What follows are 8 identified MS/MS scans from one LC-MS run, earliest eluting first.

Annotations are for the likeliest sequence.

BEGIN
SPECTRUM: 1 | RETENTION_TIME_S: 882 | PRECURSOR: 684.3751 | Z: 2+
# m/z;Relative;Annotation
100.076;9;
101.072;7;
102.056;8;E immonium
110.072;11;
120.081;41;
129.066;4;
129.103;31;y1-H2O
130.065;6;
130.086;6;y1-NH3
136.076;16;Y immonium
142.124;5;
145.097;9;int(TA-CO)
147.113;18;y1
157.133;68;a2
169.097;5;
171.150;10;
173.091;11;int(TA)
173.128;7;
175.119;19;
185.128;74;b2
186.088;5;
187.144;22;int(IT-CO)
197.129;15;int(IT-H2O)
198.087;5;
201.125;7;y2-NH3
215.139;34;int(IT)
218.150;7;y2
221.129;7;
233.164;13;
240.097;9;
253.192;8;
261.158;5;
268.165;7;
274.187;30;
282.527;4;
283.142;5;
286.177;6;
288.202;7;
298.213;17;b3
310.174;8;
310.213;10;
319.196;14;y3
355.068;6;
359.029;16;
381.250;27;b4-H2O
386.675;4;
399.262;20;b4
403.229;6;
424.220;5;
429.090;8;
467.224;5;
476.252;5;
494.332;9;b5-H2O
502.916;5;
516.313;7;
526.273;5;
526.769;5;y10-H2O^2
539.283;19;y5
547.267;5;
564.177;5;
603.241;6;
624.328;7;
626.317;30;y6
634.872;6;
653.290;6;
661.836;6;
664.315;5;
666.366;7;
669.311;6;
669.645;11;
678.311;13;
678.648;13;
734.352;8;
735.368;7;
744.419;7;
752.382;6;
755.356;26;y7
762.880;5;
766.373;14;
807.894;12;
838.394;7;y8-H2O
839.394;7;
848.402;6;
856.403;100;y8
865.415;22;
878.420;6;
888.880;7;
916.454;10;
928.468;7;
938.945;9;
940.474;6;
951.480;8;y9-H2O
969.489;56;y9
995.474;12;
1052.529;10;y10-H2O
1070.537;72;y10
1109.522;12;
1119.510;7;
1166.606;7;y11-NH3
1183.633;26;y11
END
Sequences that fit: {"AIITLTESGYTAK": "confident"}
Theoretical neutral mass: 1366.7344 Da
Precursor error: +0.9 ppm
Order not shown by the fragments: A1-I2, G9-Y10

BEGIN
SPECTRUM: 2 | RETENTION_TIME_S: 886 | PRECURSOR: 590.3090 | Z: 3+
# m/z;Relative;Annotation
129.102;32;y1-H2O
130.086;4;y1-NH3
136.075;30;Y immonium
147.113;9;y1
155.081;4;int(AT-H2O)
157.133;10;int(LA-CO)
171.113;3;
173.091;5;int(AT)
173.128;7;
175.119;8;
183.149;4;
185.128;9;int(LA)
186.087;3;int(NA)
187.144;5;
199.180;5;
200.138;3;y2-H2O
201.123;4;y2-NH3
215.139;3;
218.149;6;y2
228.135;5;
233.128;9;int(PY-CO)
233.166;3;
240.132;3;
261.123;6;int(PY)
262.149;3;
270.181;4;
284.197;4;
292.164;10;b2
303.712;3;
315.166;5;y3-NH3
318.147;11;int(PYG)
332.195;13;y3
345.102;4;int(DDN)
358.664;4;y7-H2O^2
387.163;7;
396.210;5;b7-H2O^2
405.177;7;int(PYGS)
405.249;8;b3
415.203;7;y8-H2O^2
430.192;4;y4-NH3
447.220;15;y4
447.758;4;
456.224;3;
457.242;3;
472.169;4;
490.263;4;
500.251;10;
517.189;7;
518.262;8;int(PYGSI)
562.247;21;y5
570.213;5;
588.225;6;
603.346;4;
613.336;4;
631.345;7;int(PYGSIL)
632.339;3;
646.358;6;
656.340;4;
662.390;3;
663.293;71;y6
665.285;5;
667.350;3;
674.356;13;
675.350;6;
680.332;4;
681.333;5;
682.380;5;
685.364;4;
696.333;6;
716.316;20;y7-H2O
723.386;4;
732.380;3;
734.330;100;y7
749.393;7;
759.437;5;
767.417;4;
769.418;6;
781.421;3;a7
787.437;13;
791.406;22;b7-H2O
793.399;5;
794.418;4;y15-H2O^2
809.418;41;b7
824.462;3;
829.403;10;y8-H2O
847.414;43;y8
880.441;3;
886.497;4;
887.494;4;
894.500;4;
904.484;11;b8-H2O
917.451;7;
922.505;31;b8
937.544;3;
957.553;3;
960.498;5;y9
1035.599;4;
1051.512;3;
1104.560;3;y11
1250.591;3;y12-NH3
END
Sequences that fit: {"YKLPYGSILATDDNAK": "confident"}
Theoretical neutral mass: 1767.9043 Da
Precursor error: +0.5 ppm
Order not shown by the fragments: Y1-K2, P4-Y5, G6-S7

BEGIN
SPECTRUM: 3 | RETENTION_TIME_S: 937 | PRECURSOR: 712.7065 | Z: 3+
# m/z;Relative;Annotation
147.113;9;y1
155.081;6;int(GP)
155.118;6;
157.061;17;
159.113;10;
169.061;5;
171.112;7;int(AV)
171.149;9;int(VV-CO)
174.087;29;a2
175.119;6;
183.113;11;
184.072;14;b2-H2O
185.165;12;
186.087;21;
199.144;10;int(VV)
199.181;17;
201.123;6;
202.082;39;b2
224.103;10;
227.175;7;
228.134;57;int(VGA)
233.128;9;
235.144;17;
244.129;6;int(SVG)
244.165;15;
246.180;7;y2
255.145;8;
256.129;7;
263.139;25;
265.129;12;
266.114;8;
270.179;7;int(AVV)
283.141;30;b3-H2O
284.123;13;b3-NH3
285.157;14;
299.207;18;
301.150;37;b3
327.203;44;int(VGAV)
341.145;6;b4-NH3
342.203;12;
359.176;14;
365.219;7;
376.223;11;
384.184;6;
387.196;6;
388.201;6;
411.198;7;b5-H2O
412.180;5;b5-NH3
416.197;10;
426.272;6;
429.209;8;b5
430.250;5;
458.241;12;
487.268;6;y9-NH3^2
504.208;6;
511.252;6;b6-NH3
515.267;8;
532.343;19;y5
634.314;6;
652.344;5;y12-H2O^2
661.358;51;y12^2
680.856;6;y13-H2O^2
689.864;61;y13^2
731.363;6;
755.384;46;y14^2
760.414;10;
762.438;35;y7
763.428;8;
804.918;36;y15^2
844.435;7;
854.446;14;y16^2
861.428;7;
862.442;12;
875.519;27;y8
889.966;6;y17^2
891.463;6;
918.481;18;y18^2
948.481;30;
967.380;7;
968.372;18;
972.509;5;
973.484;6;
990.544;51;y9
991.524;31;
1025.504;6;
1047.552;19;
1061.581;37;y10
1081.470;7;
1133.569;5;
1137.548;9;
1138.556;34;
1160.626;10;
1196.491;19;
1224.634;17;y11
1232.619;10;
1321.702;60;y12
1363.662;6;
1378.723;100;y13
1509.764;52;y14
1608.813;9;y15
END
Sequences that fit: {"NSVGAVVMGPYADLTEGTKVK": "confident"}
Theoretical neutral mass: 2135.0933 Da
Precursor error: +2.1 ppm
Order not shown by the fragments: N1-S2, T15-E16, G17-K19

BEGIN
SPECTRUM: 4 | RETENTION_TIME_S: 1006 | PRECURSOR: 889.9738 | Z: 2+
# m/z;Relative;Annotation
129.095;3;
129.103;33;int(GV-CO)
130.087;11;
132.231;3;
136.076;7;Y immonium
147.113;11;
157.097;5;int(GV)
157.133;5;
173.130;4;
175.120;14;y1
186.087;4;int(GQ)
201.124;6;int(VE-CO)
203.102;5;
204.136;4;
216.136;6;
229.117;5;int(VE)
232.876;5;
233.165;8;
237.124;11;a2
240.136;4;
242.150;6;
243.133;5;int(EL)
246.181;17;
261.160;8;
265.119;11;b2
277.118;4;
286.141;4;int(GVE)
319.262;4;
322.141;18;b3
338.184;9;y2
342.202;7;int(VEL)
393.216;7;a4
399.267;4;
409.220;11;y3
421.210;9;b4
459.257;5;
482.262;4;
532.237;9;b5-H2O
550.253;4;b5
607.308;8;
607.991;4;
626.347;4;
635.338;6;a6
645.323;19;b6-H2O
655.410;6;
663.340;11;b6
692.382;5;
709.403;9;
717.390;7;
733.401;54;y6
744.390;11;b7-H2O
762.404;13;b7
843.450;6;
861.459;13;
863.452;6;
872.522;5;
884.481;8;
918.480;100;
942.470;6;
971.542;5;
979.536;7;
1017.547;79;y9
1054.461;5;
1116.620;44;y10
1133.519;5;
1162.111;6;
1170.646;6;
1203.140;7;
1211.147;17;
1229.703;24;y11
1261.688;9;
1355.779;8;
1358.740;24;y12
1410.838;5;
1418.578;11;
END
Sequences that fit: {"TYGVELVVGQPQVAYR": "confident"}
Theoretical neutral mass: 1777.9363 Da
Precursor error: -1.8 ppm
Order not shown by the fragments: T1-Y2, V8-Q10, P11-V13

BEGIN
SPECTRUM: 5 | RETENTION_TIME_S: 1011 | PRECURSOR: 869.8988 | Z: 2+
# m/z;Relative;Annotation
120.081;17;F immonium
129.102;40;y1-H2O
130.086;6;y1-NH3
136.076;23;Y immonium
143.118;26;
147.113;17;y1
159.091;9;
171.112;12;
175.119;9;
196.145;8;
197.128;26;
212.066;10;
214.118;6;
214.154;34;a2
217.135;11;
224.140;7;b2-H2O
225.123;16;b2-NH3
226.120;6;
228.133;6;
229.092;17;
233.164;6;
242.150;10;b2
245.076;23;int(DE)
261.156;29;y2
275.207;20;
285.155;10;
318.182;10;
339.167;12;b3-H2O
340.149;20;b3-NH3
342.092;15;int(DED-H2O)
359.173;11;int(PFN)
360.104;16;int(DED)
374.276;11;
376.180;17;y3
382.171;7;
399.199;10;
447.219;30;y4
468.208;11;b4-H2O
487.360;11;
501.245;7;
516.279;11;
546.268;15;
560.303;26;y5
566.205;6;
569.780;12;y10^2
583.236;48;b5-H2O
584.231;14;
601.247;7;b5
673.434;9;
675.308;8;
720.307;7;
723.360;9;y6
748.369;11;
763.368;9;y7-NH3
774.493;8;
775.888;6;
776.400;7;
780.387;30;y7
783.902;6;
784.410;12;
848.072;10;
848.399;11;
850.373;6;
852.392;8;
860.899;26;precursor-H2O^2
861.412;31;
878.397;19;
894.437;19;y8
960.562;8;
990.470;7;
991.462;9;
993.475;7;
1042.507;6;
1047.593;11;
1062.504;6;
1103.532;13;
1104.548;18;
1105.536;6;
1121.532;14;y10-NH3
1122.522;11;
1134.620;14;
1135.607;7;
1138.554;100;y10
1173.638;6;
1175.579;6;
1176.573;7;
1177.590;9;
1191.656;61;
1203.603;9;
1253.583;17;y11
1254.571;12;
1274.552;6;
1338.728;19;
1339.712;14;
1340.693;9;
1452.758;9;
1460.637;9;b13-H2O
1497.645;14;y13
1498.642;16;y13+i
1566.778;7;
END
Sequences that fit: {"QLDEDPFNGYLADNK": "confident"}
Theoretical neutral mass: 1737.7846 Da
Precursor error: -0.9 ppm
Order not shown by the fragments: Q1-L2, D3-E4, P6-F7
Probably mixed in: AVNNFGSSWTWLVKK, 2+, precursor 868.96. Ions: 171.112 (b2), 275.207 (y2), 285.155 (b3), 374.276 (y3), 399.199 (b4), 487.360 (y4), 546.268 (b5), 673.434 (y5), 960.562 (y7), 1047.593 (y8), 1191.656 (y10), 1338.728 (y11), 1452.758 (y12)

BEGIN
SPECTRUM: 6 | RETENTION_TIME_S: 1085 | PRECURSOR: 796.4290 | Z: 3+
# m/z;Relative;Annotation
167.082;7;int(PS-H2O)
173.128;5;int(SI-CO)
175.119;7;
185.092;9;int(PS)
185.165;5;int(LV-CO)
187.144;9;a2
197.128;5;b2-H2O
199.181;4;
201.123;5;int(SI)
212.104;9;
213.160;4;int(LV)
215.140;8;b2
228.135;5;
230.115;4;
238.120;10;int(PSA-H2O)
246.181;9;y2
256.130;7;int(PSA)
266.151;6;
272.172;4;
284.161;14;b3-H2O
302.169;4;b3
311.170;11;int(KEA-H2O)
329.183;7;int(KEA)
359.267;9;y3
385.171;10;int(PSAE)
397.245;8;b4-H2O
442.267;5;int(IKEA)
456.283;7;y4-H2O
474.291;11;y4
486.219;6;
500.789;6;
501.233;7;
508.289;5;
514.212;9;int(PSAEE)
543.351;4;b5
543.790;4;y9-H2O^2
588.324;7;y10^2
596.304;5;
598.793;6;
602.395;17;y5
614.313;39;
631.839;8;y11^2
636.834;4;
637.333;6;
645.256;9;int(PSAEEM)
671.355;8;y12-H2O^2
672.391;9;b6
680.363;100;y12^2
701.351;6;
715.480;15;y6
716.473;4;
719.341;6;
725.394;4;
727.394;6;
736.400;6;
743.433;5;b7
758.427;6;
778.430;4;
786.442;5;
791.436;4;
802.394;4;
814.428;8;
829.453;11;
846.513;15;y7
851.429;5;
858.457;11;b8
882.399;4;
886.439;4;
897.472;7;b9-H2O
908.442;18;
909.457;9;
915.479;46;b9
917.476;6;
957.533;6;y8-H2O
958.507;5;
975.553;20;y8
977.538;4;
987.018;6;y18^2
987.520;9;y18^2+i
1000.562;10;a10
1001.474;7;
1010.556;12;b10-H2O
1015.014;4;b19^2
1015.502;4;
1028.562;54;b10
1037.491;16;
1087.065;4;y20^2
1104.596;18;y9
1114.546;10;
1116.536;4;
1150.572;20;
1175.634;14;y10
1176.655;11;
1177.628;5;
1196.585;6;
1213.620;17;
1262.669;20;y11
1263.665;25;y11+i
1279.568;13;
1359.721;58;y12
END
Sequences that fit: {"LTSIKEADGIPSAEEMIKDLVK": "confident"}
Theoretical neutral mass: 2386.2665 Da
Precursor error: -0.6 ppm
Order not shown by the fragments: L1-T2, V21-K22

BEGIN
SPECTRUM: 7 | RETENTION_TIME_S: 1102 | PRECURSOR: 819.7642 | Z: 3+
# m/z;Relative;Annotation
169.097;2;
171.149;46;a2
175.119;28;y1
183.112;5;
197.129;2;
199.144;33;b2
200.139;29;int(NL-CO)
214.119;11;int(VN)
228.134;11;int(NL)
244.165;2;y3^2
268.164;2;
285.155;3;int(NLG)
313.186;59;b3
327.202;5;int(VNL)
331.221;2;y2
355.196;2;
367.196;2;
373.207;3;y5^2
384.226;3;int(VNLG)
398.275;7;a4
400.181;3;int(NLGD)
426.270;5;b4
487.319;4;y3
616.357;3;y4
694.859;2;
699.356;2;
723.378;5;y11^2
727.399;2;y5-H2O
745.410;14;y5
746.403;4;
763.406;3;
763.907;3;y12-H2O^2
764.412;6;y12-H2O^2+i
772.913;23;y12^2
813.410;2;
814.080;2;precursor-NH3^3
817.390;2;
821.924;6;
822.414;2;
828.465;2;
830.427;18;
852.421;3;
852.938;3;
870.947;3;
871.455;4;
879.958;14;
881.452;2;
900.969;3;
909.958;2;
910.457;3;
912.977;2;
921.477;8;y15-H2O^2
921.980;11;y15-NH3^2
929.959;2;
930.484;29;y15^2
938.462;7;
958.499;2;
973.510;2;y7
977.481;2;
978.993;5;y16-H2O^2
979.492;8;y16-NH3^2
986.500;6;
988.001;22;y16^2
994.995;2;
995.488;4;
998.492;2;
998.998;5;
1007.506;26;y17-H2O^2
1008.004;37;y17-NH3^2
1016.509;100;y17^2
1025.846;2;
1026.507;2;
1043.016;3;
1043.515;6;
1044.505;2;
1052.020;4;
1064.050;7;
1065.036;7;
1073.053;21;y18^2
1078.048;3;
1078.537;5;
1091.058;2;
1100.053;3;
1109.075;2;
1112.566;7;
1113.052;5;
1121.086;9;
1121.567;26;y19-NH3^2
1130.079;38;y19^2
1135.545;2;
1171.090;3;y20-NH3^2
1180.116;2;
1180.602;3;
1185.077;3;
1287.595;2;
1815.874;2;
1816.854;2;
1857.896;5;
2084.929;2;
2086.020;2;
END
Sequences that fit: {"VVNLGDSVEVMVLEIDEERRR": "confident"}
Theoretical neutral mass: 2456.2693 Da
Precursor error: +0.6 ppm
Order not shown by the fragments: S7-E9, M11-E14, I15-D16

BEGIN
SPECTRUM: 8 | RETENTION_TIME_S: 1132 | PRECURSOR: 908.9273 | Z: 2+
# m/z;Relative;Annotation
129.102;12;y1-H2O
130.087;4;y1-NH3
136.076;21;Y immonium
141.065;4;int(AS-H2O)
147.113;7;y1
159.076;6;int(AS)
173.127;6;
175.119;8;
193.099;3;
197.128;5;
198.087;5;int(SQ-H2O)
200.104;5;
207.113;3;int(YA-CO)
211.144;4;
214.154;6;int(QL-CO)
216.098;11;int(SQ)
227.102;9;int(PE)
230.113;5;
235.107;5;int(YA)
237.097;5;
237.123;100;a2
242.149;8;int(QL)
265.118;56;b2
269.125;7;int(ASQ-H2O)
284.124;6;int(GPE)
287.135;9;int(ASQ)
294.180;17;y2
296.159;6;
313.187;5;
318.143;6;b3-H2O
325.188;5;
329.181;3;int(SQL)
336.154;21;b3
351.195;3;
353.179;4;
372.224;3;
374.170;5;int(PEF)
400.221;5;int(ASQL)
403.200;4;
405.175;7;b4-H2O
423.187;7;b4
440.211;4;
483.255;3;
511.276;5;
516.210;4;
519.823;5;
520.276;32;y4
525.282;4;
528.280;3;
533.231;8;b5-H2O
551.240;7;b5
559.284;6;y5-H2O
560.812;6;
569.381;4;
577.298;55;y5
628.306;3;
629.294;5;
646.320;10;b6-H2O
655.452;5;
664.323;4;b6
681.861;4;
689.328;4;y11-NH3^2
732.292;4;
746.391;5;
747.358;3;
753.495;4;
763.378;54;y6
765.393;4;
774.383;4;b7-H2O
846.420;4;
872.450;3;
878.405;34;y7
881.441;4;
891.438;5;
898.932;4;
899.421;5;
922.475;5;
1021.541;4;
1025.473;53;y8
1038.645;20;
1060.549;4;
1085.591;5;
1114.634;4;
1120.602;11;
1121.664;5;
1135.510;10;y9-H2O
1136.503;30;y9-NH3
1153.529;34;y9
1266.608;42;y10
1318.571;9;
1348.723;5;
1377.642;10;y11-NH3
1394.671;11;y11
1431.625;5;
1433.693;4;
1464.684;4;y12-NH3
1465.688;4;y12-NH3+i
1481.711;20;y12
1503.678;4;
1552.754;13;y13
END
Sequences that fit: {"TYASQLQFDWGPEFK": "confident"}
Theoretical neutral mass: 1815.8468 Da
Precursor error: -3.7 ppm
Order not shown by the fragments: T1-Y2, P12-E13

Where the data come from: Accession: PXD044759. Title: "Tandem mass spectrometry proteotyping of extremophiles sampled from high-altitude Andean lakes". The sample: organism: unclassified Chromatiaceae bacterium; strain: isolate SS13; material: cells. The proteins had been digested by trypsin. Analysis was carried out on Q Exactive HF.